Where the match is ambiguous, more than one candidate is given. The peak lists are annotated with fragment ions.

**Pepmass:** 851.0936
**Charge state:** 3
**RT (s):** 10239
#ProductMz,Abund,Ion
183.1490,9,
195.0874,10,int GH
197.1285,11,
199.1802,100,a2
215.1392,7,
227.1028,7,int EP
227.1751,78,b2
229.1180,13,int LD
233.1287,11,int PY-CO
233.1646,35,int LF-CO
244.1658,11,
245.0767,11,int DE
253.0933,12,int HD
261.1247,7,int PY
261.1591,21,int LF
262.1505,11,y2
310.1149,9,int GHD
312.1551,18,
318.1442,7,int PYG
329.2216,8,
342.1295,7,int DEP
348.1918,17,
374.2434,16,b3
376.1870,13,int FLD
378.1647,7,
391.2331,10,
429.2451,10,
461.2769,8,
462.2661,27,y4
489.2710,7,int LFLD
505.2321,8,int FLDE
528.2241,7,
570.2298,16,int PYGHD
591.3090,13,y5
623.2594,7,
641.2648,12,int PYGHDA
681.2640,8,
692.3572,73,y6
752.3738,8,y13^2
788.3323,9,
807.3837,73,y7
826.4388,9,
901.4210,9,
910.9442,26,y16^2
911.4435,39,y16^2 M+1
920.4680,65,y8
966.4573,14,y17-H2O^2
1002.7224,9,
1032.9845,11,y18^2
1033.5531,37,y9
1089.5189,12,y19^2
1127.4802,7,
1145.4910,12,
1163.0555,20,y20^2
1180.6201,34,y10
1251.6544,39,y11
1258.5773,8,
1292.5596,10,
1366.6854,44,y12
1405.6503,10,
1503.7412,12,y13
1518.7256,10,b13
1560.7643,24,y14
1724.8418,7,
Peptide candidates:
#1 LLFLDEPYGHDAFLIDTETVSR - 99%
Modified residues: none; Elemental formula: C117H175N27O37; Monoisotopic mass: 2550.2642 Da; Intensity explained: 81%; Bond coverage: 16 of 21; Source protein: Homoserine O-acetyltransferase (metXA, Q8KES7); Organism: Chlorobaculum tepidum; Order not shown by the fragments: D5-E6, P7-Y8, T19-V20, S21-R22

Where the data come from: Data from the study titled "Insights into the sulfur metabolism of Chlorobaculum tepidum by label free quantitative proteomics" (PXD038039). The sample under study is from Chlorobaculum tepidum TLS. Experimental condition: material: whole cell lysate; time: 20 hours post incubation. The sample was digested using trypsin. Precursors were fragmented using HCD.